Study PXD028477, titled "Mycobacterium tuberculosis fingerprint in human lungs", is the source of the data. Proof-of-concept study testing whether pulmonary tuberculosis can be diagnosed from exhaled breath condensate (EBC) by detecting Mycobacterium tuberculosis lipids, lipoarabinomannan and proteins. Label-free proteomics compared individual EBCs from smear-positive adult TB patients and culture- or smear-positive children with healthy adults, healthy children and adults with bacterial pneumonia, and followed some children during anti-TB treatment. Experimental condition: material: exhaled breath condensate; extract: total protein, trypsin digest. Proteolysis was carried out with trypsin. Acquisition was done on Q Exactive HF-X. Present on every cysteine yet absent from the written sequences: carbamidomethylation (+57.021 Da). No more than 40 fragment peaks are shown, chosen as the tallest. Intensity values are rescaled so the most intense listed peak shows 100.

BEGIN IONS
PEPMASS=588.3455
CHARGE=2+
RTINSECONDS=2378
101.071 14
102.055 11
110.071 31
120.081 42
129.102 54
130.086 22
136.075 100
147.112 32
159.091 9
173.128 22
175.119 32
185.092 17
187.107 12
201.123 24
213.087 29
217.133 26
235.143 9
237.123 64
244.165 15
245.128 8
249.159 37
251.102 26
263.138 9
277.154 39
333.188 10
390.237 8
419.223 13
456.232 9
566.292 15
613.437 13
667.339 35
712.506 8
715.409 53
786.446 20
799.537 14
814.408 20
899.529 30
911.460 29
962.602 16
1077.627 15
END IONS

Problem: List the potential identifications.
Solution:
  IYLAPTLAASR, near certain

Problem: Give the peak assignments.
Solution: y1 175.119, y3 333.188, y7 715.409, y8 786.446, y9 899.529, b2 277.154, b3 390.237, a2 249.159, imm(Y) 136.075

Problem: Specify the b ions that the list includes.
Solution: b2 and b3.

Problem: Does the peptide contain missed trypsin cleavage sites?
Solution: Missed sites: 0.